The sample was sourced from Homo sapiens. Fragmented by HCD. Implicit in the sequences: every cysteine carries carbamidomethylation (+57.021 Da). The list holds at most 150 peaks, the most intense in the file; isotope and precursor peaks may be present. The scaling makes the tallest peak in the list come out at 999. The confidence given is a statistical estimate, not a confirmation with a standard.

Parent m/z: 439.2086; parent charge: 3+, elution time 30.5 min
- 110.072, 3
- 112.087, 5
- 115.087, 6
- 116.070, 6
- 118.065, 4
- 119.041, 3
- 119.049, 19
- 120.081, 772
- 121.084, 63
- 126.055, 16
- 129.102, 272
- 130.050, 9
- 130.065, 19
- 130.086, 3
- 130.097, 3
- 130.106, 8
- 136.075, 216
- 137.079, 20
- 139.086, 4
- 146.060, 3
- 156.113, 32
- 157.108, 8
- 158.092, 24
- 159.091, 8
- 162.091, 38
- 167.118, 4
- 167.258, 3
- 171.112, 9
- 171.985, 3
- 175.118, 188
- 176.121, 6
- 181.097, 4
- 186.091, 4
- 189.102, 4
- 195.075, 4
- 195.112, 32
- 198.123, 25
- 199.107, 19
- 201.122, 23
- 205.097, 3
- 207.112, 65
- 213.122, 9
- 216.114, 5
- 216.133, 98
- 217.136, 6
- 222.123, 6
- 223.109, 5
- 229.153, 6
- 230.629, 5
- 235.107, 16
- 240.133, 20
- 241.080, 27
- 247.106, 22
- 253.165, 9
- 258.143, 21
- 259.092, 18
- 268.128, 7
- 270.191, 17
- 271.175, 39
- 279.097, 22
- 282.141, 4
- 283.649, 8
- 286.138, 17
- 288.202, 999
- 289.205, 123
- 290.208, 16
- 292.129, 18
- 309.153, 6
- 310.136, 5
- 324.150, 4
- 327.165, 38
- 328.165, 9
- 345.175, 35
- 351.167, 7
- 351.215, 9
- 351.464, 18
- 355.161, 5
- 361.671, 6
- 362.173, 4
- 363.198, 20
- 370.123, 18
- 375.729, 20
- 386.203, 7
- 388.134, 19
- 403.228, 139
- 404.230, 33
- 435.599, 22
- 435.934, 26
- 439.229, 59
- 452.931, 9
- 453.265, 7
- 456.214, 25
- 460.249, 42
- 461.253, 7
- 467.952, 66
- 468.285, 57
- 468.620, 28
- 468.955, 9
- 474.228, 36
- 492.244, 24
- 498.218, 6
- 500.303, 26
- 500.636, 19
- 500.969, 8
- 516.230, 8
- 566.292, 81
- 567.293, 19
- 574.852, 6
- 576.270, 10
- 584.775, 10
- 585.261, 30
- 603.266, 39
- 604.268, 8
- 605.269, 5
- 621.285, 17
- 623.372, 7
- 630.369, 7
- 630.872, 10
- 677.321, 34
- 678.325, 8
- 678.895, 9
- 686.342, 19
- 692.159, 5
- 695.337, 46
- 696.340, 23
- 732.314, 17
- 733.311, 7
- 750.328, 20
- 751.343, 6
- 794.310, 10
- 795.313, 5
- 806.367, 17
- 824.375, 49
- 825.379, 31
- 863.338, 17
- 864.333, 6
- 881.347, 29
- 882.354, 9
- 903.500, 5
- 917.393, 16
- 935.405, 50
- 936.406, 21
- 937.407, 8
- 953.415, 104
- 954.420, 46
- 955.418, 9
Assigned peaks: y1 = 175.118, y2 = 288.202, y3 = 403.228, y4 = 566.292, y4++ = 283.649, y5 = 695.337, y6 = 824.375, y7 = 953.415, y9++ = 584.775, b2 = 235.107, b3 = 363.198, b4 = 492.244, b5 = 621.285, b6 = 750.328, y1-H2O = 157.108, y1-NH3 = 158.092, y2-H2O = 270.191, y2-NH3 = 271.175, y3-NH3 = 386.203, y5-H2O = 677.321, y6-H2O = 806.367, y7-H2O = 935.405, b4-H2O = 474.228, b6-H2O = 732.314, a2 = 207.112, SK-H2O internal = 198.123, SK internal = 216.133, KE-H2O internal = 240.133, EE-H2O internal = 241.080, KE internal = 258.143, EE internal = 259.092, YD internal = 279.097, SKE-H2O internal = 327.165, SKE internal = 345.175, EEE-H2O internal = 370.123, EEE internal = 388.134, KEEE internal = 516.230, imm R-NH3 = 112.087, imm F = 120.081, imm Y = 136.075, imm F isotope = 121.084, imm Y isotope = 137.079, y1 isotope = 176.121, SK internal isotope = 217.136, y2 isotope = 289.205, y2 2nd isotope = 290.208, SKE-H2O internal isotope = 328.165, y3 isotope = 404.230, y4 isotope = 567.293, y5-H2O isotope = 678.325, y5 isotope = 696.340, b6-H2O isotope = 733.311, y6 isotope = 825.379, y7-H2O isotope = 936.406, y7-H2O 2nd isotope = 937.407, y7 isotope = 954.420, y7 2nd isotope = 955.418
Likeliest peptide: FSKEEEYDIR
ID confidence: 99%
Could also be: -
Elemental formula: C58H86N14O21
Error: -4.0 ppm
Share of listed intensity explained: 73%
Backbone bonds with an ion: 9 of 9
Stretches of unproven order: none